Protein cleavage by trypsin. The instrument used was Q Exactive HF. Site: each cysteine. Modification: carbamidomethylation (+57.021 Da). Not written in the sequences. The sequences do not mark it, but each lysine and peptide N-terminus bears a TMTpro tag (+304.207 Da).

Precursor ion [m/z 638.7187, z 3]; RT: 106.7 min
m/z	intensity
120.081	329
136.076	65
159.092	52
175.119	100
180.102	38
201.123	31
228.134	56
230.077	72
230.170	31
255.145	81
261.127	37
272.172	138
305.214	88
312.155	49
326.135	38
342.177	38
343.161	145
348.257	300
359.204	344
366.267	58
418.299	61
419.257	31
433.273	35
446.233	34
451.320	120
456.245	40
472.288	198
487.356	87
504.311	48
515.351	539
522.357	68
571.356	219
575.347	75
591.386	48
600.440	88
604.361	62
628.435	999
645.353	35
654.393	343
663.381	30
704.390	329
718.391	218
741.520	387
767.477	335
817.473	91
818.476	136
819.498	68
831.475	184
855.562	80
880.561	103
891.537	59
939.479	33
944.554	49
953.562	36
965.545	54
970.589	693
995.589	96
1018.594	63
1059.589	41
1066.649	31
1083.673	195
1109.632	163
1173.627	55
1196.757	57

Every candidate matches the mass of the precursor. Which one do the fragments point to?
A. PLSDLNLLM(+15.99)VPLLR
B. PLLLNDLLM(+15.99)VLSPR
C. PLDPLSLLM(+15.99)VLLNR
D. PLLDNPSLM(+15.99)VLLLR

Answer B: PLLLNDLLM(+15.99)VLSPR. Matched b and y ions stand at 3 for A, 17 for B, 2 for C and 3 for D.

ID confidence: 0.99
Identified fragments: y1 (175.119), internal LS (201.123), y4-NH3²⁺ (228.134), internal ND (230.077), y2-NH3 (255.145), internal LM(+15.99) (261.127), y2 (272.172), whole tag (305.214), y3-NH3 (342.177), internal LND (343.161), y3 (359.204), internal LLND (456.245), y4 (472.288), a2 (487.356), b2 (515.351), y5 (571.356), a3 (600.440), b3 (628.435), y6-CH4SO (654.393), y6 (718.391), b4 (741.520), y7-CH4SO (767.477), y7 (831.475), b5 (855.562), y8-CH4SO (880.561), y8 (944.554), b6-NH3 (953.562), b6 (970.589), y9-CH4SO (995.589), y9 (1059.589), b7-NH3 (1066.649), b7 (1083.673), y10-CH4SO (1109.632), y10 (1173.627), b8 (1196.757)